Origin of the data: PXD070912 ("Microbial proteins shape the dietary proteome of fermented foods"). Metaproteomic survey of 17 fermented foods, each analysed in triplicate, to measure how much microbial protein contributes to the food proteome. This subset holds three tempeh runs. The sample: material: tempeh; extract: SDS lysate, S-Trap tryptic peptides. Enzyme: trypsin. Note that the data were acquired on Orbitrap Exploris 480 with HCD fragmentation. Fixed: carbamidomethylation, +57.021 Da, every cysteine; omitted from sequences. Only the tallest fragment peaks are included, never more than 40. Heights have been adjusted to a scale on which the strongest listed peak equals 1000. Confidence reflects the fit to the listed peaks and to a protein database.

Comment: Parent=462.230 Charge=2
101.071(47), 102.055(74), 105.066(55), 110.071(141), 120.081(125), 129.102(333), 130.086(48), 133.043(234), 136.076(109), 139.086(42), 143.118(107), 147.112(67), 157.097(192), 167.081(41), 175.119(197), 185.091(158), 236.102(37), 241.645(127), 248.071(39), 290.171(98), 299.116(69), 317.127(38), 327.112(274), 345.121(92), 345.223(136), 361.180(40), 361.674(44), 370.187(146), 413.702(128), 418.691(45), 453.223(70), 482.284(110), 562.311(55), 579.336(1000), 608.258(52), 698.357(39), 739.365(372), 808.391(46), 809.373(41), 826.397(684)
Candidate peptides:
  PSCPHGIR | 99%
Modifications: only the fixed ones
Elemental formula: C38H62N14O11S
Calculated monoisotopic mass: 922.4443 Da
Bond coverage: 6 of 7
Observed mass: 922.445 Da
Termini: one end was not made by the enzyme
Order not shown by the fragments: G6-I7
Labelled peaks:
175.119 → y1
345.223 → y3
482.284 → y4
241.645 → y4(2+)
579.336 → y5
290.171 → y5(2+)
739.365 → y6
370.187 → y6(2+)
826.397 → y7
413.702 → y7(2+)
185.091 → b2
345.121 → b3
562.311 → y5-NH3
361.674 → y6-NH3(2+)
808.391 → y7-H2O
809.373 → y7-NH3
167.081 → b2-H2O
327.112 → b3-H2O
157.097 → a2
317.127 → a3
453.223 → prec-H2O(2+)
248.071 → internal-SC
110.071 → immonium H
133.043 → immonium C(cam)